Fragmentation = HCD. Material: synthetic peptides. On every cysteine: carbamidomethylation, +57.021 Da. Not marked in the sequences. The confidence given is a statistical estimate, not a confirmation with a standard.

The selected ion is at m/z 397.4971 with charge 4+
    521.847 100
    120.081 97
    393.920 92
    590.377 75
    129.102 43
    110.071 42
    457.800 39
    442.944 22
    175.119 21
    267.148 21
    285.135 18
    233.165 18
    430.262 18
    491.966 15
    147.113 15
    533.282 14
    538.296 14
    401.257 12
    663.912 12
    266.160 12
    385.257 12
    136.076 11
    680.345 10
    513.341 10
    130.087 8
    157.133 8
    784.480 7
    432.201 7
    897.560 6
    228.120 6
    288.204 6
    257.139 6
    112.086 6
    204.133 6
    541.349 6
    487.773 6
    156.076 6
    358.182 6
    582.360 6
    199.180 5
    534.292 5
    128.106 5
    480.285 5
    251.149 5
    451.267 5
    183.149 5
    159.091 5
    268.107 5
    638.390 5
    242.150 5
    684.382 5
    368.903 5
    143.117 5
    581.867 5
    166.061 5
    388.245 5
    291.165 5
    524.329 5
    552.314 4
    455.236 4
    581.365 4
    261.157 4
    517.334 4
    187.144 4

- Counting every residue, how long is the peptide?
  It contains 12 residues.

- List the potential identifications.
  1. IFFHKIFIRPLR 99%

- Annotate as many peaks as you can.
  110.07 (imm(H)), 112.09 (imm(R-NH3)), 120.08 (imm(F)), 175.12 (y1), 233.17 (a2), 257.14 (int. FH-CO), 261.16 (b2), 266.16 (int. HK), 285.14 (int. FH), 288.20 (y2), 385.26 (y3), 393.92 (y9+++), 401.26 (y6++), 432.20 (int. FFH), 442.94 (y10+++), 457.80 (y7++), 491.97 (y11+++), 521.85 (y8++), 524.33 (y4-NH3), 581.87 (y9-NH3++), 590.38 (y9++), 663.91 (y10++), 784.48 (y6-NH3), 897.56 (y7-NH3)

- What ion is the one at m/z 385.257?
  The signal at m/z 385.257 corresponds to y3, namely the last 3 residues (PLR), charge 1+.

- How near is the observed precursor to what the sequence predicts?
  Theoretical m/z = 397.4975, thus error = -1.0 ppm.